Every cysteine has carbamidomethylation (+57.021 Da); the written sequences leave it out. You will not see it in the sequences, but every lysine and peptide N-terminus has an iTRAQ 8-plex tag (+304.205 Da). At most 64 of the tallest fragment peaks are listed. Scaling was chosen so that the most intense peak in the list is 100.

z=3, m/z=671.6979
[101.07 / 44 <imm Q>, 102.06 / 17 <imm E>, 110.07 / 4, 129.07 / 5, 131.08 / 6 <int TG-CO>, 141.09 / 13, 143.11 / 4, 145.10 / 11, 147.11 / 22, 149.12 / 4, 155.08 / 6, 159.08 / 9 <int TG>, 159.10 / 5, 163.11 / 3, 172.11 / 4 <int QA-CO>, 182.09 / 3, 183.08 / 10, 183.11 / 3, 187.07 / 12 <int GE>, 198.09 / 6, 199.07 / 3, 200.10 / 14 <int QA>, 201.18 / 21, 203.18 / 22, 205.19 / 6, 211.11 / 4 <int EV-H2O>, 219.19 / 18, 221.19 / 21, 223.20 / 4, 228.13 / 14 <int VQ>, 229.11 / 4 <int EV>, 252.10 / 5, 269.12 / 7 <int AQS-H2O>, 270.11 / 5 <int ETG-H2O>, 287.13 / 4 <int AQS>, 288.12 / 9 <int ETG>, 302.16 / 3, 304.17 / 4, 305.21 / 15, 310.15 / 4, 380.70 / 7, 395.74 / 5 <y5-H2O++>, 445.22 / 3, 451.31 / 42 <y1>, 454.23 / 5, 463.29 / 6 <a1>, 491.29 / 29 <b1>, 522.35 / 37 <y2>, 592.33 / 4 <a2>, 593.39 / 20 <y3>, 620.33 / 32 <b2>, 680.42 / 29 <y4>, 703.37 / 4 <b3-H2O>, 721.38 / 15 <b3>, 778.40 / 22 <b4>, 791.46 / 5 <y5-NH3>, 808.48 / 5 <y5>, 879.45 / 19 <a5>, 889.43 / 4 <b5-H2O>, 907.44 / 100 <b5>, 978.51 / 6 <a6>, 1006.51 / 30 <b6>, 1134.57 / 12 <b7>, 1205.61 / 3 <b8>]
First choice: WETGEVQAQSAAK
Estimated probability: 99%
Mods: only the fixed ones
Elemental formula: C74[13C]14H141N23[15N]2O28
Calculated monoisotopic mass: 2012.0788 Da
Mass error: -3.5 ppm
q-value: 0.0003
Observed mass: 2012.072 Da
Residues whose order the peaks leave open: none

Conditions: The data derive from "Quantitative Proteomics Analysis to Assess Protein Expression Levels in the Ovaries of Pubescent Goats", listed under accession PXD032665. The biological material was derived from Capra hircus. Sample conditions: strain: Anhui white goat; material: ovary; itraq mix: prepubertal and pubertal ovaries. Enzymatic digestion was performed using trypsin. The instrument used was Q Exactive HF.